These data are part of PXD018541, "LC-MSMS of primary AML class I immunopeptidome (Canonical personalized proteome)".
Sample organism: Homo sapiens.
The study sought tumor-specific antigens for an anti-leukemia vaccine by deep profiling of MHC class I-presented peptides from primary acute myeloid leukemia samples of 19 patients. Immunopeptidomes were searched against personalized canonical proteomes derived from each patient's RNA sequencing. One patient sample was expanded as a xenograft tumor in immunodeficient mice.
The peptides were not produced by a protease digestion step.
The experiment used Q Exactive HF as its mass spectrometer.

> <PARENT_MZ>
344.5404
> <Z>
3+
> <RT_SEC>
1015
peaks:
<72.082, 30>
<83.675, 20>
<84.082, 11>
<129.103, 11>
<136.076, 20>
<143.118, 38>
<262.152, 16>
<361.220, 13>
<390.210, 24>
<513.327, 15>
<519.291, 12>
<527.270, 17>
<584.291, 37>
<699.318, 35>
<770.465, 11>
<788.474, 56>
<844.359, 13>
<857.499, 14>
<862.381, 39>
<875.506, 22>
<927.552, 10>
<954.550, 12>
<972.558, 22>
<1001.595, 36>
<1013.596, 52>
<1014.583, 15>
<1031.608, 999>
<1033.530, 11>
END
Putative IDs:
- SRLRSAVSR (highly likely, 90%)
Calculated monoisotopic mass: 1030.5996 Da
Bond coverage: 5 of 8
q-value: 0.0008
From protein: SUN domain-containing protein 2 (SUN2, Q9UH99)
Residues: 153-161
Residues the ladder does not order: S1-R2, L3-R4, S5-A6
Peak identities: 72.08 [immonium V]; 262.15 [y2+]; 361.22 [y3+]; 513.33 [b4+]; 519.29 [y5+]; 770.47 [b7+]; 788.47 [y7+]; 857.50 [b8+]; 927.55 [y8-NH3+]; 1031.61 [p+]
Apparently also in the isolation window: AVYDGHAGSR (3+, m/z 344.83): 390.21 [y4+]; 527.27 [y5+]; 584.29 [y6+]; 699.32 [y7+]; 862.38 [y8+]